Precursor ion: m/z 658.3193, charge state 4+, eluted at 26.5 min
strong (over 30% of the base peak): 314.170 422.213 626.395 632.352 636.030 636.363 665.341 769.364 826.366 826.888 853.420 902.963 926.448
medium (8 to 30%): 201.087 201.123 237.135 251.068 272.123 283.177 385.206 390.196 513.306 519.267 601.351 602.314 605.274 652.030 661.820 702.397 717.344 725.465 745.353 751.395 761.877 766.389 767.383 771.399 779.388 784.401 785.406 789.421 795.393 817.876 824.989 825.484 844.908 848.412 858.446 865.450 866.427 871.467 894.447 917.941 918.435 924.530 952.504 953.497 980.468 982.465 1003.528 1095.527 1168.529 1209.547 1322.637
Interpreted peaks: {"y7": 865.45, "y8 +D": 980.47, "y10 +ND": 1209.55, "y10^2": 605.27, "y11 +L": 1322.64, "y11^2": 661.82, "y13^2 +SQ": 769.36, "y16^2 +SLN": 926.45, "b2 +VH": 237.14, "b4 +NA": 422.21, "b5 +P": 519.27, "b6 +I": 632.35, "b7 +M[Oxidation]": 779.39, "b7^2": 390.20, "b8 +S": 866.43, "y12-NH3^2": 717.34, "y14-NH3^2": 817.88, "y16-NH3^2": 917.94, "b8-H2O": 848.41, "a7": 751.40, "y16-NH3^2 isotope": 918.44}
Candidate: VHNAPIM[Oxidation]SLNSQLNDDAQRYAEK
ID confidence: high
Modifications: oxidation on M7
Error: -2.8 ppm
Bonds covered: 11 of 22
Stretches of unproven order: V1-H2, N3-A4, L9-N10, S11-Q12, N14-D15, A17-K23

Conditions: Sample: Pocillopora acuta. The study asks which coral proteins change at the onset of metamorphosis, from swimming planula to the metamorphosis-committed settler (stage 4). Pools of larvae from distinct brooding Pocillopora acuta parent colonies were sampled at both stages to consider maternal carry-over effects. The sample: material: whole larvae (pool of 10); time: planula larva. Cleavage enzyme: trypsin. Tandem mass spectra were obtained on Q Exactive HF by means of HCD fragmentation.